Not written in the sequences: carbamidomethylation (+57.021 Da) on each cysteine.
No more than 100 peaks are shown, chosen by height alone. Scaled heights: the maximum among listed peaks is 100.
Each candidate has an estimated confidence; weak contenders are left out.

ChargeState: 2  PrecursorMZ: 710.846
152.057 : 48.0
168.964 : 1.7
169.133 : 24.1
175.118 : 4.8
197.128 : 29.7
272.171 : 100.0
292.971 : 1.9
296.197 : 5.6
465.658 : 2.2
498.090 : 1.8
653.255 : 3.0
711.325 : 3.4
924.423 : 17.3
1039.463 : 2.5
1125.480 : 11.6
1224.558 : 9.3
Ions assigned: y1 +R (175.118); y2 +P (272.171); y7 (924.423); y9 +SN (1125.480); y10 +V (1224.558); b2 +PV (197.128); b3 +V (296.197); a2 (169.133); int. PYNYD (653.255)
Shortlist:
1. PVVSNPYNYDPR	0.90
Mods: none | Calculated mass: 1419.6783 Da | Share of listed intensity explained: 77% | Organism: Caenorhabditis elegans

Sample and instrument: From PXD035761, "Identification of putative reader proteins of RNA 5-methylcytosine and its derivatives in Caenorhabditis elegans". The sample material stems from Caenorhabditis elegans. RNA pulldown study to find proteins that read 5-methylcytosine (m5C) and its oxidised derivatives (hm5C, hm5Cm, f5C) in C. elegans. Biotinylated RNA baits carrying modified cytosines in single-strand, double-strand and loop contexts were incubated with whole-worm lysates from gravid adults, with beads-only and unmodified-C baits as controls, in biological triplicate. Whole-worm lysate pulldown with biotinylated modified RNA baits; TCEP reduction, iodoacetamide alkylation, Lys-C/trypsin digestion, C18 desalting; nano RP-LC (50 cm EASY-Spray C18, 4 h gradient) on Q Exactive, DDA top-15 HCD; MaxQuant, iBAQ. Conditions of this sample: material: whole worm lysate, RNA bait pulldown; time: gravid adult; medium: NGM plates with E. coli HB101. Protease used: trypsin. Instrument for these spectra: Q Exactive. The software merged each recognised isotope cluster into one peak at charge 1.